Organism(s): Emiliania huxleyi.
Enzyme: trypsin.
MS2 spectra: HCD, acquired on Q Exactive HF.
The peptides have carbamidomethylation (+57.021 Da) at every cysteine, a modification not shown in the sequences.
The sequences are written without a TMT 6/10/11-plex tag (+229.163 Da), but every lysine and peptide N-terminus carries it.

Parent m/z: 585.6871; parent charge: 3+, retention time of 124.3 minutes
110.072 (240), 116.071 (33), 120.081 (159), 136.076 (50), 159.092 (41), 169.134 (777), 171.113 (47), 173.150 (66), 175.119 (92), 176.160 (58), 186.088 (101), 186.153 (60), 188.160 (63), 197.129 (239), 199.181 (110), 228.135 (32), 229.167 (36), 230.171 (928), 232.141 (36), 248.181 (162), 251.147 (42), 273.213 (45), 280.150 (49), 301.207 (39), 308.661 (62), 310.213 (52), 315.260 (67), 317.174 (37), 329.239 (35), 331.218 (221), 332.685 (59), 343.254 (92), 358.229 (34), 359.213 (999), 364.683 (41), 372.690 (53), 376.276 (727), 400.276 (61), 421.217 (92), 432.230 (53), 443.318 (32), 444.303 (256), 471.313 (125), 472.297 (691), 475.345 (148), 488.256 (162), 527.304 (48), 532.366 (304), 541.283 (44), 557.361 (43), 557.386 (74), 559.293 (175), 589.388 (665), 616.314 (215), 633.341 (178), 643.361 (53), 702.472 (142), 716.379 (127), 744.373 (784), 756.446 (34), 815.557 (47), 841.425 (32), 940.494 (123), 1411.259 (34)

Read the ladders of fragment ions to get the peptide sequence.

The precursor, m/z 585.6871 with charge state 3+, has neutral mass 1754.039 Da.

Stepping through the y ions from the C-terminus, beginning from water plus a proton (19.018):
y1 376.276: +357.258 = K(+229.16)
y2 475.345: +99.069 = V
y3 532.366: +57.021 = G
y4 589.388: +57.022 = G
y5 702.472: +113.084 = L/I
y6 815.557: +113.085 = L/I
MH+ exceeds the last y ion by 939.49, corresponding to an unresolved gap

The b ions, taken from the N-terminus, build up from a proton (1.007):
b1 359.213: +358.206 = E with the terminal +229.16
b2 488.256: +129.043 = E
b3 559.293: +71.037 = A
b4 616.314: +57.021 = G
b5 744.373: +128.059 = Q
b6 841.425: +97.052 = P
b7 940.494: +99.069 = V

This spectrum was matched to EEAGQPVIIGGVK, which has a computed mass of 1754.034 Da. Telling L from I takes more than these masses.

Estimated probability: 0.99
Peak annotations: 169.134 -> int PV-CO, 171.113 -> int IG, 186.088 -> int GQ, 197.129 -> int PV, 228.135 -> int IGG, 230.171 -> whole tag, 310.213 -> int PVI, 331.218 -> a(1), 359.213 -> b(1), 376.276 -> y(1), 475.345 -> y(2), 488.256 -> b(2), 532.366 -> y(3), 541.283 -> b(3)-H2O, 559.293 -> b(3), 589.388 -> y(4), 616.314 -> b(4), 702.472 -> y(5), 716.379 -> a(5), 744.373 -> b(5), 815.557 -> y(6), 841.425 -> b(6), 940.494 -> b(7)